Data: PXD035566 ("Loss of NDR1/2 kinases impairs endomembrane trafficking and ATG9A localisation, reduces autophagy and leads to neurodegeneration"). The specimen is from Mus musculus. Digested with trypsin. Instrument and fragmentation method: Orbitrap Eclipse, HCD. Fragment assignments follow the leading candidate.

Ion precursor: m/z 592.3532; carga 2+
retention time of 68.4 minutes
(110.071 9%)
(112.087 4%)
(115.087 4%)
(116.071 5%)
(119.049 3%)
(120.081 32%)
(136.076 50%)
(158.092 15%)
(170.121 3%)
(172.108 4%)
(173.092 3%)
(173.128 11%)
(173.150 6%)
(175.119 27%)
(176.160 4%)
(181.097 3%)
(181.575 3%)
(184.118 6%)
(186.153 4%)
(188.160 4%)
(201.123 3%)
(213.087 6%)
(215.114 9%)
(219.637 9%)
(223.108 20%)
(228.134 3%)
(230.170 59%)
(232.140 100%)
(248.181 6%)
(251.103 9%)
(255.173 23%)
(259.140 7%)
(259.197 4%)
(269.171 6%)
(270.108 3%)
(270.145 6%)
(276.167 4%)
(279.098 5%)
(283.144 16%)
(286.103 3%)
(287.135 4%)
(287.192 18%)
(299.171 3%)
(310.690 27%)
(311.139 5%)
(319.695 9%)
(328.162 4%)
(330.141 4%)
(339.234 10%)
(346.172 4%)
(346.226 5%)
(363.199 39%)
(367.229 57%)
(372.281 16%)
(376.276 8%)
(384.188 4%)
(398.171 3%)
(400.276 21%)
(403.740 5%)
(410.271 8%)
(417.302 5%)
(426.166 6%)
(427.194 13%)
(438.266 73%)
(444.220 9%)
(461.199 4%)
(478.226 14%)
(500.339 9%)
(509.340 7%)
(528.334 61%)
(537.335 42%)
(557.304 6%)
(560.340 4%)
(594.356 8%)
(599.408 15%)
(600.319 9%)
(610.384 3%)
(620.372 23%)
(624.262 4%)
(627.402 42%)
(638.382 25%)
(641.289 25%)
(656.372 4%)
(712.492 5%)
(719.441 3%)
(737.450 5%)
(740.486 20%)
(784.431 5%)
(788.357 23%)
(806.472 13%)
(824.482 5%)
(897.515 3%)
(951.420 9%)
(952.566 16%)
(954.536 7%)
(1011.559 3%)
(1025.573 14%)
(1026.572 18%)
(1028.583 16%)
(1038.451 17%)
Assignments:
mz,ion
175.12,y(1)
232.14,y(2)
444.22,y(4)
557.30,y(5)
656.37,y(6)
784.43,y(7)
897.52,y(8)
287.19,b(1)
400.28,b(2)
528.33,b(3)
627.40,b(4)
740.49,b(5)
952.57,b(7)
158.09,y(1)-NH3
215.11,y(2)-NH3
330.14,y(3)-NH3
427.19,y(4)-NH3
259.20,a(1)
372.28,a(2)
500.34,a(3)
599.41,a(4)
712.49,a(5)
270.11,internal PDG
112.09,imm(R-NH3)
230.17,cleaved tag
First choice: [+229.1629]-GIQVLPDGR [99%]
Mods: a TMT 6/10/11-plex tag on the N-terminus
Molecular formula: C49[13C]4H91N14[15N]O15
Calculated mass: 1182.6924 Da
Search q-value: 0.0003
From protein: CCR4-NOT transcription complex subunit 2 (Cnot2, Q8C5L3)
Species: Mus musculus
Precursor neutral mass: 1182.692 Da
Order not shown by the fragments: P6-D7
Probably co-isolated: [+229.1629]-HAVTVSYFYDSTR, charge 3, m/z 592.30; its peaks: y(2) 276.17, y(3) 363.20, b(2) 438.27, y(4) 478.23, b(3) 537.34, b(4) 638.38, y(5) 641.29, b(5) 737.45, y(6) 788.36, b(6) 824.48, y(7) 951.42, y(8) 1038.45